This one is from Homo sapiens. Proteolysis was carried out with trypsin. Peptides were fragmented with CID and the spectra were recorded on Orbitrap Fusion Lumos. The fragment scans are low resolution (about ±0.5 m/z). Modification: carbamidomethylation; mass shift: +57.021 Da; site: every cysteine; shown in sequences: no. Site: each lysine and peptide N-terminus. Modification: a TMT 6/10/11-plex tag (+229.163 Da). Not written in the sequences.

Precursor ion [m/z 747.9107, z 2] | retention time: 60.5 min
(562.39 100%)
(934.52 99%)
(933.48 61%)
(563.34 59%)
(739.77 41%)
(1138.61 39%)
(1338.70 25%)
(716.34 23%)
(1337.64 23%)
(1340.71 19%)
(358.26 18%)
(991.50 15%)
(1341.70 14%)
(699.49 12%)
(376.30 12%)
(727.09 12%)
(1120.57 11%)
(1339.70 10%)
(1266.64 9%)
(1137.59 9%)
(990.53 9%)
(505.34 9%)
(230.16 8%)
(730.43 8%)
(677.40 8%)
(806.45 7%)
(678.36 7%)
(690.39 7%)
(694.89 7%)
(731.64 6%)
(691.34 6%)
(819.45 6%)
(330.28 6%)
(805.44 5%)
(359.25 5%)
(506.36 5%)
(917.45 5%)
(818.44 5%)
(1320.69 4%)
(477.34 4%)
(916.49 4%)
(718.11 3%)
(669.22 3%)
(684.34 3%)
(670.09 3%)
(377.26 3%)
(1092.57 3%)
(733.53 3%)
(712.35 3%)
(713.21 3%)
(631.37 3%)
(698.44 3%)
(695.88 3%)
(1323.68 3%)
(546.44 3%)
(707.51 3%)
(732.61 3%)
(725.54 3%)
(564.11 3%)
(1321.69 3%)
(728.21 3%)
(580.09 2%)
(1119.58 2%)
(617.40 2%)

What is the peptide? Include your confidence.
QFGQQDWK
ID confidence: 99%
Lower-ranked matches: n/a

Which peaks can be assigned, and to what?
330.28 [a(1)] | 358.26 [b(1)] | 376.30 [y(1)] | 377.26 [y(1) isotope] | 477.34 [a(2)] | 505.34 [b(2)] | 562.39 [y(2)] | 677.40 [y(3)] | 690.39 [b(4)] | 739.77 [prec-NH3 2+] | 805.44 [y(4)] | 818.44 [b(5)] | 933.48 [y(5)] | 990.53 [y(6)] | 1120.57 [y(7)-NH3] | 1137.59 [y(7)]

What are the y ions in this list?
y1, y2, y3, y4, y5, y6 and y7.

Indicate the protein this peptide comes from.
Myb-related protein B (MYBL2, P10244), residues 48 to 55.